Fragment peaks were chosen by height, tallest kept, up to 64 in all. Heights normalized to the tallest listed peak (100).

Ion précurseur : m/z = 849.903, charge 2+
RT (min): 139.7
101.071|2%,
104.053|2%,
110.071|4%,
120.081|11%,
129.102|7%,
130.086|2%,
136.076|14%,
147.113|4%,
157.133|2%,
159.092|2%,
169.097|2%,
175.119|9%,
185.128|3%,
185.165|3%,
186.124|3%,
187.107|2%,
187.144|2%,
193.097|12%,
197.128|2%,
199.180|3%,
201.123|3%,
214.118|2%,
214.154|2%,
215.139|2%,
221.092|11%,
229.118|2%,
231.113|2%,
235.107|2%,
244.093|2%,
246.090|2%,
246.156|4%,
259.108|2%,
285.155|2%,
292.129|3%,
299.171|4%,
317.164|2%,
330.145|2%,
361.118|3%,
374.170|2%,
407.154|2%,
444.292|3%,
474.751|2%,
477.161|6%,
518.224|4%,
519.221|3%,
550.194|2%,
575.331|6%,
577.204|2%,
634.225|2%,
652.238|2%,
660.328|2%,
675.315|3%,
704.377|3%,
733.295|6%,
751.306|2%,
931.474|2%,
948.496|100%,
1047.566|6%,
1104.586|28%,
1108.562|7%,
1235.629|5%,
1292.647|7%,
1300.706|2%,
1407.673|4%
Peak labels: immonium M 104.053 | immonium F 120.081 | immonium Y 136.076 | y1 175.119 | a2 193.097 | int VP 197.128 | b2 221.092 | int YA 235.107 | int ADG 244.093 | int GMG 246.090 | b3 292.129 | int DGMG 361.118 | int PFE 374.170 | b4 407.154 | y4 444.292 | y8 2+ 474.751 | y5 575.331 | b6-H2O 577.204 | b7-H2O 634.225 | b7 652.238 | int PFEMGI 675.315 | y6 704.377 | b8-H2O 733.295 | b8 751.306 | y8-NH3 931.474 | y8 948.496 | y9 1047.566 | y10 1104.586 | y11 1235.629 | y12 1292.647 | y13 1407.673
Candidates, best first: {"GYADGMGVPFEMGIVR": 0.99}
Modifications: none
Chemical formula: C75H115N19O22S2
Intensity explained: 74%
Backbone bonds with an ion: 11 of 15
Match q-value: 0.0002
Residues whose order the peaks leave open: G1-Y2, P9-F10, G13-V15

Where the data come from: Proteins extracted in Laemmli buffer with DTT, sonication, 95 °C, then urea; SDS-PAGE in-gel tryptic digest; label-free nanoLC-MS/MS on C18 with Q Exactive HF, data-dependent top-20 HCD; X!Tandem search against metagenomes. Sample details: organism: microbial mat metagenome (Epsilon- and Gammaproteobacteria); material: filamentous microbial biofilm; setting: shallow-water marine gas vent, about 3 m depth; extract: total protein, Laemmli buffer and urea, in-gel trypsin digest; method: label-free nanoLC-MS/MS, C18, Q Exactive HF, data-dependent acquisition. Cleavage enzyme: trypsin.